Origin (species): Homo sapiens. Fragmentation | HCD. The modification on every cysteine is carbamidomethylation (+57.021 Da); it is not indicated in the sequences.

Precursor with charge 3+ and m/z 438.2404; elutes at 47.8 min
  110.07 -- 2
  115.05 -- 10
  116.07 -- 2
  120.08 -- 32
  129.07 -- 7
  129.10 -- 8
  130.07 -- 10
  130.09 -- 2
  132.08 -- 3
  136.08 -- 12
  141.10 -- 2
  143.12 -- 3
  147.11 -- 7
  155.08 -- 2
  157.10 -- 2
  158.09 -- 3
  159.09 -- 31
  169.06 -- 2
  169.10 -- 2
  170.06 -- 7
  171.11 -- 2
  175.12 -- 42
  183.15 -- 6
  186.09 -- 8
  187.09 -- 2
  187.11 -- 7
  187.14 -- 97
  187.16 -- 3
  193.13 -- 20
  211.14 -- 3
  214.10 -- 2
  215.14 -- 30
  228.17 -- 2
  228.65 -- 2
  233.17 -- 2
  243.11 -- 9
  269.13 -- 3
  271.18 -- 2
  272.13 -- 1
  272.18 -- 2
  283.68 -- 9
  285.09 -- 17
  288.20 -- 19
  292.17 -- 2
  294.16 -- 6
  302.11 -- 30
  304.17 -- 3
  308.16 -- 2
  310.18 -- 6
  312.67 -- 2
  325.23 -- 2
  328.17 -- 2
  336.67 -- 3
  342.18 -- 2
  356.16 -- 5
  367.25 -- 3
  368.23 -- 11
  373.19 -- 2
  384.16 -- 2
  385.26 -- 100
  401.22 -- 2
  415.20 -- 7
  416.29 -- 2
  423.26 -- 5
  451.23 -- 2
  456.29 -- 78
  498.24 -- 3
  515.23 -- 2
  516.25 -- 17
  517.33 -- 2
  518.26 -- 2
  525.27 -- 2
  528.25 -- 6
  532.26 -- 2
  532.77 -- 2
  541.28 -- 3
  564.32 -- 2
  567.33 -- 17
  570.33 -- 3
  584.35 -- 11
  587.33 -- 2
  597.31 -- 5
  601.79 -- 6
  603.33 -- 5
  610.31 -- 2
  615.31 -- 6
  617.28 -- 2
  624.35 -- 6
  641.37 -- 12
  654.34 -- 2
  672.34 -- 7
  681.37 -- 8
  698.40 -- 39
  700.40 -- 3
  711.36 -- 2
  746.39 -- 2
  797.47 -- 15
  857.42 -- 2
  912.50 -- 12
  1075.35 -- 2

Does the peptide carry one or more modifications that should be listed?
Modifications to report: none.

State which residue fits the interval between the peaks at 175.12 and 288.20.
Subtraction gives 113.08, which matches the residue mass of leucine or isoleucine (L/I) (113.08).

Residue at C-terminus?
Arginine (R)

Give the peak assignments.
int. GG (115.05), int. VG-CO (129.10), int. AP-CO (141.10), int. VG (157.10), y1-NH3 (158.09), Imm-W (159.09), int. AP (169.10), y1 (175.12), int. PL-CO (183.15), int. GQ (186.09), int. GQ isotope (187.09), a2 (187.14), y3++ (193.13), int. PL (211.14), b2 (215.14), y4++ (228.65), int. GGQ (243.11), y2-NH3 (271.18), int. DVG (272.13), y2 (288.20), int. WD (302.11), y6-NH3++ (312.67), int. VGGQ (342.18), y3-H2O (367.25), y3-NH3 (368.23), y3 (385.26), b3 (401.22), int. LWD (415.20), y4 (456.29), b4-H2O (498.24), b4 (516.25), y10-NH3++ (541.28), y5-NH3 (567.33), y5 (584.35), a5 (587.33), b5-H2O (597.31), b5 (615.31), y6-NH3 (624.35), y6 (641.37), b6 (672.34), y7-NH3 (681.37), y7 (698.40), y8 (797.47), b8 (857.42), y9 (912.50)

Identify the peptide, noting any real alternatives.
TLWDVGGQAPLR
Probability: 99%
Not ruled out: none

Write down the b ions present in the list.
b2, b3, b4, b5, b6 and b8.